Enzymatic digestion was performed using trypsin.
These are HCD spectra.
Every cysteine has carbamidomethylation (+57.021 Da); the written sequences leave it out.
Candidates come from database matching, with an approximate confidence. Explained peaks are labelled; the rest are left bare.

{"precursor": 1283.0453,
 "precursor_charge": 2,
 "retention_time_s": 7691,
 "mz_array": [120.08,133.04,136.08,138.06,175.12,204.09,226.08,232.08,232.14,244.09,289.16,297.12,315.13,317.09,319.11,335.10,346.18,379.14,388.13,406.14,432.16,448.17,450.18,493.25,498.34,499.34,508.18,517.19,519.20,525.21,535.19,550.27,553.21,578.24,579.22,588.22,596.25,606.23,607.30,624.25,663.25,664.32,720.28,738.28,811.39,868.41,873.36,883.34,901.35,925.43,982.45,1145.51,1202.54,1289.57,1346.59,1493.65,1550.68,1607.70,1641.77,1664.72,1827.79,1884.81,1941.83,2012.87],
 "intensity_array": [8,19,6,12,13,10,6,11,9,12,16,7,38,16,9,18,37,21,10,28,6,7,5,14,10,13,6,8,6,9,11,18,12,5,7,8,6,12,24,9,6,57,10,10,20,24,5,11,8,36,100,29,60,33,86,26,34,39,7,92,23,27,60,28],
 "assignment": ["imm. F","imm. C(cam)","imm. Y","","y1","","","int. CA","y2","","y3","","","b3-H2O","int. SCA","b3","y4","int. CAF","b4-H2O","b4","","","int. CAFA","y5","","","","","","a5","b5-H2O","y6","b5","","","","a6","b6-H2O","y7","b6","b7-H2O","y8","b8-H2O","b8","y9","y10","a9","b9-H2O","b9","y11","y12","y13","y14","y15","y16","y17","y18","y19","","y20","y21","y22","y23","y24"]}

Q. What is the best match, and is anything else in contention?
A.
- SSCAFAGGYGGGFGSGYGGGFGGGFGGGR, probability 99%

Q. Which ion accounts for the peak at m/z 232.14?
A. The peak at m/z 232.14 is the ion y2, which here means the last 2 residues (GR), charge 1+.

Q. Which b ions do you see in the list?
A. b3, b4, b5, b6, b8 and b9.

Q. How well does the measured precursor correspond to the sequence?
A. Theoretical m/z 1283.0355; mass error +7.7 ppm.

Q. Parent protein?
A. Keratin, type II cytoskeletal 3 (KRT3, P12035), residues 85 to 113.